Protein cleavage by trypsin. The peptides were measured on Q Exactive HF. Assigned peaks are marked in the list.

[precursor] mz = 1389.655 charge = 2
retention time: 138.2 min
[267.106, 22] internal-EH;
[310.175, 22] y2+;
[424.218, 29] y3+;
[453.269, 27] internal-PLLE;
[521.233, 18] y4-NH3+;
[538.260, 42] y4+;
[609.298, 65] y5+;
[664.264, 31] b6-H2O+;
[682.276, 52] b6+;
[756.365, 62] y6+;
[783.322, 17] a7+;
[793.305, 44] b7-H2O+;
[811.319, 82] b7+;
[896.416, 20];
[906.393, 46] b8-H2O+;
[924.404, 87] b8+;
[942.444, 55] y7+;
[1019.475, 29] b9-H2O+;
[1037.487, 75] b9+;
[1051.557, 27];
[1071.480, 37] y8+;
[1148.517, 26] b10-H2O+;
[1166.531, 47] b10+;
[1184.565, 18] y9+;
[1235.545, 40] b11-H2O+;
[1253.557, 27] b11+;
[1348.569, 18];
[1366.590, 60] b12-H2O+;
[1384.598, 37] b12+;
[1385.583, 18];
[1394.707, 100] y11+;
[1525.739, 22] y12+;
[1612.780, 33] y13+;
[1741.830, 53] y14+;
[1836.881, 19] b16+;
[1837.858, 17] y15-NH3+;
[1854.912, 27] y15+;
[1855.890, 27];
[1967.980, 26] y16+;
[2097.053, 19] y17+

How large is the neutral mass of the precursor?
2777.295 Da, obtained as 2 × (m/z − 1.00728).

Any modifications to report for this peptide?
No, none.

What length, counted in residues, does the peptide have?
23 residues.

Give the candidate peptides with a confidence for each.
ETGQEHELIESMPLLEWFANNYK
Confidence: near certain, 99%
Other candidates: n/a

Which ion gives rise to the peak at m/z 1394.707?
The peak at m/z 1394.707 belongs to y11+, i.e. the last 11 residues (PLLEWFANNYK), charge 1+.

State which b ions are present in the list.
b6, b7, b8, b9, b10, b11, b12 and b16.